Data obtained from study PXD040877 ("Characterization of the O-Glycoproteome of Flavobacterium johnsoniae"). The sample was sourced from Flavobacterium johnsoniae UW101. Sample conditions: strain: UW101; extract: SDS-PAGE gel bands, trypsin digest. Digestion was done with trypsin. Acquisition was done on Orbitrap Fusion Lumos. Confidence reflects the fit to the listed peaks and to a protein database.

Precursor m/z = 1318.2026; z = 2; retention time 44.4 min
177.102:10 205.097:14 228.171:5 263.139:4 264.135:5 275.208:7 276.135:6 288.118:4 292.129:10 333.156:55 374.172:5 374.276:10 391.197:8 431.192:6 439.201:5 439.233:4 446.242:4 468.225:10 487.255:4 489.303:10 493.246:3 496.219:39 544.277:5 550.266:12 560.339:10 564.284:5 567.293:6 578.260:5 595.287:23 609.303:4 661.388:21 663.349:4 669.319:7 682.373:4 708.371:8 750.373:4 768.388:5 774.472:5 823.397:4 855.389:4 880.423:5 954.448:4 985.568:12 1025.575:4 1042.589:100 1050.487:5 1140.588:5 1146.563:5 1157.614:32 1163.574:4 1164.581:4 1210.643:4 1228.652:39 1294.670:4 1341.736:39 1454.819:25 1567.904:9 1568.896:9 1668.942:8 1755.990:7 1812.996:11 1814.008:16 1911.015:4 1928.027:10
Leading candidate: GFQYVLDGSTLLLADGPNITADVKK, probability 99%
PTMs: none
Calculated monoisotopic mass: 2634.3905 Da
Error: +0.1 ppm
Intensity explained: 87%
Backbone bonds with an ion: 21 of 24
Taxon: Flavobacterium johnsoniae
Precursor neutral mass: 2634.391 Da
Stretches of unproven order: G1-F2, P17-N18
Interpreted peaks:
177.102 10 a_2+
205.097 14 b_2+
228.171 5 VK internal
263.139 4 YV internal
264.135 5 QY-CO internal
275.208 7 y_2+
276.135 6 FQ internal
288.118 4 TAD internal
292.129 10 QY internal
333.156 55 b_3+
374.172 5 unassigned
374.276 10 y_3+
391.197 8 QYV internal
431.192 6 unassigned
439.201 5 unassigned
439.233 4 unassigned
446.242 4 unassigned
468.225 10 a_4+
487.255 4 unassigned
489.303 10 y_4+
493.246 3 unassigned
496.219 39 b_4+
544.277 5 unassigned
550.266 12 unassigned
560.339 10 y_5+
564.284 5 unassigned
567.293 6 a_5+
578.260 5 b_5-NH3+
595.287 23 b_5+
609.303 4 unassigned
661.388 21 y_6+
663.349 4 unassigned
669.319 7 unassigned
682.373 4 unassigned
708.371 8 b_6+
750.373 4 unassigned
768.388 5 unassigned
774.472 5 y_7+
823.397 4 b_7+
855.389 4 unassigned
880.423 5 b_8+
954.448 4 unassigned
985.568 12 y_9+
1025.575 4 unassigned
1042.589 100 y_10+
1050.487 5 b_10-H2O+
1140.588 5 y_11-NH3+
1146.563 5 unassigned
1157.614 32 y_11+
1163.574 4 b_11-H2O+
1164.581 4 b_11-H2O+ isotope
1210.643 4 y_12-H2O+
1228.652 39 y_12+
1294.670 4 b_12+
1341.736 39 y_13+
1454.819 25 y_14+
1567.904 9 y_15+
1568.896 9 y_15+ isotope
1668.942 8 y_16+
1755.990 7 y_17+
1812.996 11 y_18+
1814.008 16 y_18+ isotope
1911.015 4 y_19-NH3+
1928.027 10 y_19+